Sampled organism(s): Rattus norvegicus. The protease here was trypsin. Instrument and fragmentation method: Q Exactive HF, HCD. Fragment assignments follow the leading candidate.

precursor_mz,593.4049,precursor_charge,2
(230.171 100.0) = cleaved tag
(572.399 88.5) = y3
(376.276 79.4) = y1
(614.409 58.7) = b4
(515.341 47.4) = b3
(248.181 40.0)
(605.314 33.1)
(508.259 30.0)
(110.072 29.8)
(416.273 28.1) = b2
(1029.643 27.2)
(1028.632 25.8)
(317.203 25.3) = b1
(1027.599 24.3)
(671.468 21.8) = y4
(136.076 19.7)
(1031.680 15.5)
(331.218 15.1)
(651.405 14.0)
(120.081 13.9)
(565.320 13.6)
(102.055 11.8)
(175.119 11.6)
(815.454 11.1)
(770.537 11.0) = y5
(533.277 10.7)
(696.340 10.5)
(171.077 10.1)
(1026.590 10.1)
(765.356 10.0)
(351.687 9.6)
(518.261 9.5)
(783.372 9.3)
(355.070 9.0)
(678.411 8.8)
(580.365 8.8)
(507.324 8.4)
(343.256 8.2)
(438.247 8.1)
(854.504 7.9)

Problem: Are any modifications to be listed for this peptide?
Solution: Yes, it carries a TMT 6/10/11-plex tag on the N-terminus and a TMT 6/10/11-plex tag on K7.

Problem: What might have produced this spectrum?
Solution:
1. (tmt)-SVVVPVK(tmt) (confidence 0.98)

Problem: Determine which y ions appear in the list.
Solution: y1, y3, y4 and y5.

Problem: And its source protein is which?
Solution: Neurobeachin (Nbea, A0A8I6AP41), residues 1779 to 1785.